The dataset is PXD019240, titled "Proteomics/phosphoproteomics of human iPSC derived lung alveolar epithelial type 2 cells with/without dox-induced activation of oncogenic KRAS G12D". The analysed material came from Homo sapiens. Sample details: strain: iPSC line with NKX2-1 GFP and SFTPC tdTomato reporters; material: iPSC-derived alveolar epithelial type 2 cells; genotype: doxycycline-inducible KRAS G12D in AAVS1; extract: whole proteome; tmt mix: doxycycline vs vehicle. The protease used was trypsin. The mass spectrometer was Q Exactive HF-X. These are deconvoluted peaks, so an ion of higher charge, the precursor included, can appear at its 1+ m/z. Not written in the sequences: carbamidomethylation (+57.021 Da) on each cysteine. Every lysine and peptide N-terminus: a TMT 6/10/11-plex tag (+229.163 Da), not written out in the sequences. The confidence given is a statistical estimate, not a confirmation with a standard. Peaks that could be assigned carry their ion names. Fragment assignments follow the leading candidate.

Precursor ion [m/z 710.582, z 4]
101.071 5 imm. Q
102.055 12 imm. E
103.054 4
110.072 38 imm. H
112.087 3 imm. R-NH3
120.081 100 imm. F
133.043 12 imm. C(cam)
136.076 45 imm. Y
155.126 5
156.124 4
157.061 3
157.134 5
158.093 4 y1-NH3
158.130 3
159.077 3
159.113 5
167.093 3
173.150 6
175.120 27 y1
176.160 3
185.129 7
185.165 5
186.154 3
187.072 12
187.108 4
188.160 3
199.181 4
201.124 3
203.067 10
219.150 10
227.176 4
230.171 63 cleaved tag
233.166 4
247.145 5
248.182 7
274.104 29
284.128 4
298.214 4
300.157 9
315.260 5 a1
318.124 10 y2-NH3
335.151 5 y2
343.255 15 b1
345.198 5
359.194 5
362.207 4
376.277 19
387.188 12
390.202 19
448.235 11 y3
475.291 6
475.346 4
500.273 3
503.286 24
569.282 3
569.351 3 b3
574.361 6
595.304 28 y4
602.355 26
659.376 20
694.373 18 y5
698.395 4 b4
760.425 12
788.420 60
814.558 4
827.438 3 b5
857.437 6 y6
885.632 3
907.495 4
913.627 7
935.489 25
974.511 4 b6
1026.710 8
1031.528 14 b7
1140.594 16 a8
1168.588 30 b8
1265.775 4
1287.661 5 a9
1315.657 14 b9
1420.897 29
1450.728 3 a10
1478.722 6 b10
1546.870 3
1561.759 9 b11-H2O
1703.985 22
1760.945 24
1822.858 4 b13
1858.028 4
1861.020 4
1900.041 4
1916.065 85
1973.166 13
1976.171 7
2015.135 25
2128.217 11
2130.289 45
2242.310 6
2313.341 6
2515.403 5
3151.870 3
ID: LPEEEFGHFYTQDCYVFLCR
Assignment confidence: firm, 99%
Close rivals: nothing close
Molecular formula: C127[13C]4H184N29[15N]O37S2
Calculated monoisotopic mass: 2838.2985 Da
Intensity explained: 41%
Cleavages seen: 16 of 19
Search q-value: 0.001
Protein: Protein flightless-1 homolog (FLII, Q13045)
Species: Homo sapiens